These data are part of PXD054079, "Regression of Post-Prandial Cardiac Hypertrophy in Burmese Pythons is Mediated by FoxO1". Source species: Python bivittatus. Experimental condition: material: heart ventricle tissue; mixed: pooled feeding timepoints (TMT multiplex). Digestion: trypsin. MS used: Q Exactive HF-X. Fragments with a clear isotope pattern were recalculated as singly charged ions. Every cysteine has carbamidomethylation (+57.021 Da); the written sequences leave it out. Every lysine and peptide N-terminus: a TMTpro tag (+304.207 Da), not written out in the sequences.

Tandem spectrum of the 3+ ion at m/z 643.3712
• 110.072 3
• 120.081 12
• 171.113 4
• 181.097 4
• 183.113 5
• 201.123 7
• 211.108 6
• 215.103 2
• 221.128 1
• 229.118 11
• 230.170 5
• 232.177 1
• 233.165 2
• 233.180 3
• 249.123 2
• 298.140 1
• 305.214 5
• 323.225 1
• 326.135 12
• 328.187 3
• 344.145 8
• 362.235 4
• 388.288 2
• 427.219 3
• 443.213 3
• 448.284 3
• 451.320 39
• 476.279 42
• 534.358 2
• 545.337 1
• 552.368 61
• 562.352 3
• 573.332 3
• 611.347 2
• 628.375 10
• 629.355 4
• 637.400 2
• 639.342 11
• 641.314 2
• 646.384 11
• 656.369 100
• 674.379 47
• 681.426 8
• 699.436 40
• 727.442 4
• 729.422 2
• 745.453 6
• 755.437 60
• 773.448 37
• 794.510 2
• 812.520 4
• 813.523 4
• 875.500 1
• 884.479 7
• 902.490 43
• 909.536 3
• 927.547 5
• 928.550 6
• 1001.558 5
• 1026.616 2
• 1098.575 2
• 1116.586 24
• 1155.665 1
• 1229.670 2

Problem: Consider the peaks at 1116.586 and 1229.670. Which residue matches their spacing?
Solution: The two peaks differ by 113.084; this matches leucine or isoleucine (L/I), residue mass 113.084.

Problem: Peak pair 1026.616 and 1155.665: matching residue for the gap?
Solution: Subtraction gives 129.049, which matches the residue mass of glutamate (E) (129.043).

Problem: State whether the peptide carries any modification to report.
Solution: Modifications to report: none.

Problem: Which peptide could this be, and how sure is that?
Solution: GNPTVEVDLFTK
ID confidence: 0.99

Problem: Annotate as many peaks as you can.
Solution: 120.081 -> Imm-F; 183.113 -> int TV-18; 201.123 -> int TV; 211.108 -> int VE-18; 215.103 -> int VD; 221.128 -> int FT-28; 229.118 -> int VE; 249.123 -> int FT; 305.214 -> intact tag; 326.135 -> int EVD-18; 328.187 -> int VEV; 344.145 -> int EVD; 362.235 -> b1; 427.219 -> int PTVE; 443.213 -> int VEVD; 448.284 -> a2; 451.320 -> y1; 476.279 -> b2; 534.358 -> y2-18; 545.337 -> a3; 552.368 -> y2; 573.332 -> b3; 641.314 -> int PTVEVD; 646.384 -> a4; 656.369 -> b4-18; 674.379 -> b4; 681.426 -> y3-18; 699.436 -> y3; 745.453 -> a5; 755.437 -> b5-18; 773.448 -> b5; 794.510 -> y4-18; 812.520 -> y4; 884.479 -> b6-18; 902.490 -> b6; 909.536 -> y5-18; 927.547 -> y5; 928.550 -> y5 13C; 1001.558 -> b7; 1026.616 -> y6; 1098.575 -> b8-18; 1116.586 -> b8; 1155.665 -> y7; 1229.670 -> b9

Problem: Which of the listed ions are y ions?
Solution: y1, y2, y3, y4, y5, y6 and y7.

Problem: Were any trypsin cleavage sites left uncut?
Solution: Missed cleavages: none.

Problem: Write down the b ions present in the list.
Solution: b1, b2, b3, b4, b5, b6, b7, b8 and b9.